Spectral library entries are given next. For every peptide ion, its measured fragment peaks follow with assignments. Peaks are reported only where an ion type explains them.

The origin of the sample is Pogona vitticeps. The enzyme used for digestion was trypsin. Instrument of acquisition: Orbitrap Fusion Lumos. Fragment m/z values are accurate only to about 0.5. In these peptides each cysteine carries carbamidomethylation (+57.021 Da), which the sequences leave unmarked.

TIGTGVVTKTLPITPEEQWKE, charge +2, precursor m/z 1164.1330
[276.28] 965 <y2>
[462.33] 832 <y3>
[511.41] 1396 <b6-H2O>
[529.36] 763 <b6>
[610.48] 1240 <b7-H2O>
[719.46] 724 <y5>
[839.56] 779 <b9-H2O>
[857.59] 1313 <b9>
[928.54] 683 <y7-NH3>
[940.62] 1470 <b10-H2O>
[945.52] 5180 <y7>
[958.67] 2311 <b10>
[1026.70] 1219 <b19++>
[1028.75] 743 <y18++>
[1043.71] 860 <a11>
[1046.51] 2900 <y8>
[1053.67] 3047 <b11-H2O>
[1057.41] 2042 <y19++>
[1071.68] 3835 <b11>
[1150.78] 723 <b12-H2O>
[1168.69] 812 <b12>
[1238.62] 1627 <y10-H2O>
[1256.65] 9999 <y10>
[1281.80] 1661 <b13>
[1364.79] 1399 <b14-H2O>
[1369.71] 2422 <y11>
[1382.83] 2766 <b14>
[1452.79] 837 <y12-H2O>
[1470.77] 3322 <y12>
[1598.81] 2027 <y13>
[1608.92] 788 <b16>
[1699.88] 3576 <y14>
[1737.94] 1016 <b17>
[1798.93] 2463 <y15>
[1865.92] 1479 <b18>
Probability correct: 0.99

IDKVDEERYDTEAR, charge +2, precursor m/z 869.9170
[175.14] 422 <y1>
[246.24] 1597 <y2>
[456.34] 272 <b4>
[476.35] 2043 <y4>
[520.54] 463 <y8++>
[571.41] 338 <b5>
[585.04] 2126 <y9++>
[591.32] 159 <y5>
[642.33] 225 <y10++>
[691.89] 215 <y11++>
[700.46] 202 <b6>
[756.17] 9999 <y12++>
[813.55] 266 <y13++>
[829.43] 255 <b7>
[893.32] 234 <y7-NH3>
[910.53] 441 <y7>
[985.46] 254 <b8>
[1022.50] 282 <y8-NH3>
[1039.49] 452 <y8>
[1148.70] 225 <b9>
[1151.45] 355 <y9-NH3>
[1168.56] 354 <y9>
[1245.64] 182 <b10-H2O>
[1263.56] 3779 <b10>
[1266.50] 752 <y10-NH3>
[1365.63] 492 <y11-NH3>
[1465.71] 373 <a12>
[1475.70] 258 <b12-H2O>
[1493.65] 3420 <b12>
[1536.68] 270 <a13>
[1564.70] 926 <b13>
Probability correct: 0.99

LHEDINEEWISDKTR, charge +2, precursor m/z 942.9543
[251.17] 3496 <b2>
[495.24] 3474 <b4>
[886.61] 8974 <y14++>
[905.40] 6308 <y7>
[1034.47] 3086 <y8>
[1163.55] 3686 <y9>
[1277.65] 8691 <y10>
[1390.73] 5737 <y11>
[1505.69] 6279 <y12>
[1634.77] 9999 <y13>
Probability correct: 0.99

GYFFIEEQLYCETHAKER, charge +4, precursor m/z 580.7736
[368.38] 2091 <b3>
[371.40] 901 <y6++>
[432.42] 840 <y3>
[436.01] 1060 <y7++>
[503.48] 1440 <y4>
[516.16] 9301 <y8++ or y12-H2O+++>
[597.40] 9999 <y9++>
[602.91] 970 <y14+++>
[628.39] 1103 <b5>
[640.48] 1866 <y5>
[654.12] 7641 <y10++>
[717.88] 1538 <y11++>
[741.48] 2125 <y6>
[757.49] 920 <b6>
[773.57] 1863 <y12-H2O++>
[782.67] 5029 <y12++>
[838.15] 3725 <y13-H2O++>
[847.19] 9174 <y13++>
[870.50] 2098 <y7>
[903.68] 7148 <y14++>
[1030.51] 3288 <y8>
[1193.52] 2737 <y9>
[1306.61] 944 <y10>
Probability correct: 0.99